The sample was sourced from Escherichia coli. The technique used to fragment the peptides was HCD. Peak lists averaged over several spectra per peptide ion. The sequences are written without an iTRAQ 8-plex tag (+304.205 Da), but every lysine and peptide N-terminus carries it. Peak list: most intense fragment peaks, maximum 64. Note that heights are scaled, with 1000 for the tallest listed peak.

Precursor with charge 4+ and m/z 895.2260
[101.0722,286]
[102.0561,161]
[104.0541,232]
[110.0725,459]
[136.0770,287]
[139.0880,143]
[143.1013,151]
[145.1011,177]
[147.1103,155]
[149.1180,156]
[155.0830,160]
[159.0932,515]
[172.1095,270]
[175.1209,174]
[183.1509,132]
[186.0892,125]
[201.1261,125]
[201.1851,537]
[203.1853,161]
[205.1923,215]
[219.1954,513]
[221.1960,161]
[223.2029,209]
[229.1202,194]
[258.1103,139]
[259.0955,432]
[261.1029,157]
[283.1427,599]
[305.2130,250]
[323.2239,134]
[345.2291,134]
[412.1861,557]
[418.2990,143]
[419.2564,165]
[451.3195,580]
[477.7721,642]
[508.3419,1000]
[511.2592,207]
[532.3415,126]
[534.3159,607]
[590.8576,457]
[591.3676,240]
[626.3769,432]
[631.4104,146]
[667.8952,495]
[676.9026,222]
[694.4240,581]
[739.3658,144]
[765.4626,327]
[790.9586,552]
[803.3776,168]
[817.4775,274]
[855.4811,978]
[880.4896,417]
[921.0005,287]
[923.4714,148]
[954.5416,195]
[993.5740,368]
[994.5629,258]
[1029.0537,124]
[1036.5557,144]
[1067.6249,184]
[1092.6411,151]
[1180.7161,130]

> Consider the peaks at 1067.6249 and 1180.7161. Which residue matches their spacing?
The gap is 113.0912, which matches leucine or isoleucine (L/I), residue mass 113.0841.

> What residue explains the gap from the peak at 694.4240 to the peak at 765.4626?
With a residue mass of 71.0371, alanine (A) matches the gap of 71.0386.

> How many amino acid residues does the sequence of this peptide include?
Its length is 27 residues.

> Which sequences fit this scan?
NIVGEHLLATLDEMFSPGQEVLDAWGK
Confidence in the match: confident, 99%
Could also be: -

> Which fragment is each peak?
y(2): 508.3419
b(13)++: 855.4811
b(6)++: 477.7721
b(7)++: 534.3159
internal PGQ: 283.1427
y(3): 694.4240
y(1): 451.3195
internal PGQE: 412.1861
b(12)++: 790.9586
Imm-W: 159.0932
b(10)-H2O++: 667.8952
Imm-H: 110.0725
b(8)++: 590.8576
b(9)++: 626.3769
y(5): 880.4896
y(6): 993.5740
y(4): 765.4626
b(14)++: 921.0005
Imm-Q: 101.0722
b(5): 817.4775
y(6) M+1: 994.5629
cleaved tag: 305.2130
b(8)++ M+1: 591.3676
Imm-M: 104.0541
b(10)++: 676.9026
internal PGQEV: 511.2592
b(6): 954.5416
internal LD: 229.1202
b(7): 1067.6249
b(1): 419.2564
Imm-E: 102.0561
internal PG: 155.0830
y(7): 1092.6411
b(3): 631.4104
internal QE: 258.1103
b(8): 1180.7161
b(2): 532.3415
internal GQ: 186.0892
internal LD-CO: 201.1261
b(16)-H2O++: 1029.0537

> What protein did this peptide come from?
Flavohemoprotein (hmp, P24232), residues 96 to 122.

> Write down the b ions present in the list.
b1, b2, b3, b5, b6, b7, b8, b9, b10, b12, b13 and b14.

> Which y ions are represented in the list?
y1, y2, y3, y4, y5, y6 and y7.